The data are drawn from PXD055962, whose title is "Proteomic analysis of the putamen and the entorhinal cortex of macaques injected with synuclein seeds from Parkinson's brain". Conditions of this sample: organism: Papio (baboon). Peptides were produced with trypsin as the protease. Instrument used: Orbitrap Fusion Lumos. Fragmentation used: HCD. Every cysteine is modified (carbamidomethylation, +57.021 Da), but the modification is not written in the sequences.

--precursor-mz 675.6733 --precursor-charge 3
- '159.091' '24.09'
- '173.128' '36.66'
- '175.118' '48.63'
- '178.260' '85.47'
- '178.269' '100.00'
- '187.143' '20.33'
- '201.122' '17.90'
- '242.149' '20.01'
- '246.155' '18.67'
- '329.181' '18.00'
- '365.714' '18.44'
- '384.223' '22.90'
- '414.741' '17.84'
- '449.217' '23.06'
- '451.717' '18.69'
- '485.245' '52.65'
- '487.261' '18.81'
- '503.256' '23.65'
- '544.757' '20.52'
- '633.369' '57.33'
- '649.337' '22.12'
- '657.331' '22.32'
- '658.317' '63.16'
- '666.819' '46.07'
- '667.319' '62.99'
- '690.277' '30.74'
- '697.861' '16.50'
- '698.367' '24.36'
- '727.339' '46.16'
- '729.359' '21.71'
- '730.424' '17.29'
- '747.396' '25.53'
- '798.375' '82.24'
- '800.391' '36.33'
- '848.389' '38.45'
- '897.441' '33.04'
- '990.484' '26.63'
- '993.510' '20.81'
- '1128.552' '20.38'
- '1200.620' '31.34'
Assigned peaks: a2 (173.128) | y1 (175.118) | b2 (201.122) | internal AAV (242.149) | b3 (329.181) | b6-H2O (633.369) | internal PKPDYG (658.317) | y5 (727.339) | y6 (798.375) | y14++ (800.391) | y7 (897.441)
Proposed peptide: TVQPKPDYGAAVAFFEER
Reliability: 90%
PTMs: none
Formula: C93H137N23O28
Precursor mass error: -1.1 ppm
Share of listed intensity explained: 34%
Precursor neutral mass: 2023.998 Da
Residues the ladder does not order: T1-V2, K5-A11, F14-E17
Looks chimeric with: LHLPTAPPPLNEGESLVSR (3+, m/z 676.37): b7 (730.424) | y7 (747.396) | y9 (990.484) | y11 (1200.620)